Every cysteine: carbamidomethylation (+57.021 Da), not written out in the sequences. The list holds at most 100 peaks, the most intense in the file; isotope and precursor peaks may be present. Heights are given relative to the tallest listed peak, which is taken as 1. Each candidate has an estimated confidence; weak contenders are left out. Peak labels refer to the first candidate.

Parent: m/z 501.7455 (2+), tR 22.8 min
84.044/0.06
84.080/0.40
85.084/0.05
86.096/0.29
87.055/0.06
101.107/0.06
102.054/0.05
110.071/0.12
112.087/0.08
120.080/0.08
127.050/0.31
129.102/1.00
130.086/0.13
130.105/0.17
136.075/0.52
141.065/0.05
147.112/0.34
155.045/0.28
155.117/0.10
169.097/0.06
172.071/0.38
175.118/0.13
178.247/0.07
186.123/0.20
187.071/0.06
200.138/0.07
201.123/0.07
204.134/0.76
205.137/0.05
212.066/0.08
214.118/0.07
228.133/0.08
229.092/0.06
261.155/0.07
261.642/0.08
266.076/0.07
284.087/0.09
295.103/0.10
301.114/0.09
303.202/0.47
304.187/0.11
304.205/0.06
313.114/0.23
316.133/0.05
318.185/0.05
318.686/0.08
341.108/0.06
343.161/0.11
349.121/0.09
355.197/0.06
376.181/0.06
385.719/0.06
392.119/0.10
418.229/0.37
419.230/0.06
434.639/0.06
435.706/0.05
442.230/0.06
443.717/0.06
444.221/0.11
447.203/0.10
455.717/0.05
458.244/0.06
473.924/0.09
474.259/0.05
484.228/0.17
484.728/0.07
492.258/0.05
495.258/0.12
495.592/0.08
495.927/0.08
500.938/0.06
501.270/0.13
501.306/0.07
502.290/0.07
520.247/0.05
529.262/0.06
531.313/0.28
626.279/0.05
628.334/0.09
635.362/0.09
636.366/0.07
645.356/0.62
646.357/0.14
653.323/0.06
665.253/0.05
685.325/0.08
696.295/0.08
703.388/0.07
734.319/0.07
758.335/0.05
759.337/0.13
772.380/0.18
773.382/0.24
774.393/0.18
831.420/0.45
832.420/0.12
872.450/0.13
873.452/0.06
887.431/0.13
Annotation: y1 +K at 147.112; y2 +G at 204.134; y3 +V at 303.202; y4 +D at 418.229; y5 +L at 531.313; y6 +N at 645.356; y8 +GE at 831.420; b2 +GN at 172.071; b3 +G at 229.092; y1-H2O at 129.102; y1-NH3 at 130.086; y2-H2O at 186.123; y6-NH3 at 628.334; b2-NH3 at 155.045; b3-NH3 at 212.066; b4-NH3 at 341.108; internal NGE at 301.114; internal NLD at 343.161; internal NLDV at 442.230; imm(E-H2O) at 84.044; imm(K-NH3) at 84.080; imm(L/I) at 86.096; imm(N) at 87.055; imm(K) at 101.107; imm(E) at 102.054; imm(K-NH3) M+1 at 85.084; y1-H2O M+1 at 130.105; y2 M+1 at 205.137; y3 M+1 at 304.205; y4 M+1 at 419.230; y6 M+1 at 646.357; y8 M+1 at 832.420
Call: GNGENLDVGK (prob. 99%)
Elemental formula: C40H67N13O17; Theoretical neutral mass: 1001.4778 Da; Error: -1.3 ppm; Intensity explained: 53%; Backbone bonds with an ion: 8 of 9; Precursor neutral mass: 1001.476 Da; Residues the ladder does not order: G1-N2

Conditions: The biological source of the sample is Prevotella intermedia ATCC 25611 = DSM 20706. The sample: strain: ATCC 25611. Proteins were subjected to digestion with trypsin. Mass spectrometer: Orbitrap Fusion Lumos.